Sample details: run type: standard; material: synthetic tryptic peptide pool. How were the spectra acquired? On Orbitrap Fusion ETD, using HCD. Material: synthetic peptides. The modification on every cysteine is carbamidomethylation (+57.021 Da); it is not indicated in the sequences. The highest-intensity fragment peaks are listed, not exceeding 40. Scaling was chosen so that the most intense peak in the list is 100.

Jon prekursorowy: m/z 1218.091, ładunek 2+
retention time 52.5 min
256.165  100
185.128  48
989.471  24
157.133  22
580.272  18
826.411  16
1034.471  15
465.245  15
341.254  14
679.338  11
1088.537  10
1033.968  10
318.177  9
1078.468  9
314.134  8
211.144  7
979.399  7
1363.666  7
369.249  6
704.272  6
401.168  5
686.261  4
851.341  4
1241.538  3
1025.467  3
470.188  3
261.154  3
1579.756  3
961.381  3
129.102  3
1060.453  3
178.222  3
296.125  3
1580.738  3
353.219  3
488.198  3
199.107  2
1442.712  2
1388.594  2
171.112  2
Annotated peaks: 261.154: y2 +NK, 318.177: y3 +G, 465.245: y4 +F, 580.272: y5 +D, 679.338: y6 +V, 826.411: y7 +F, 989.471: y8 +Y, 1088.537: y9 +V, 1363.666: y11 +FQ, 1033.968: y18^2+, 185.128: b2 +AL, 256.165: b3 +A, 369.249: b4 +I, 129.102: y1-18, 157.133: a2, 341.254: a4, 171.112: internal-PT-28, 199.107: internal-PT, 211.144: internal-IP, 296.125: internal-PTD-18, 314.134: internal-PTD, 401.168: internal-PTDS, 488.198: internal-PTDSS, 1034.471: y18^2+ isotope
Proposed peptide: ALAIPTDSSSEFQVYFVDFGNK - 0.99
Chemical formula: C112H163N25O36
Theoretical neutral mass: 2434.1693 Da
Cleavages seen: 12 of 21
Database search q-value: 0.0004
Measured neutral mass: 2434.167 Da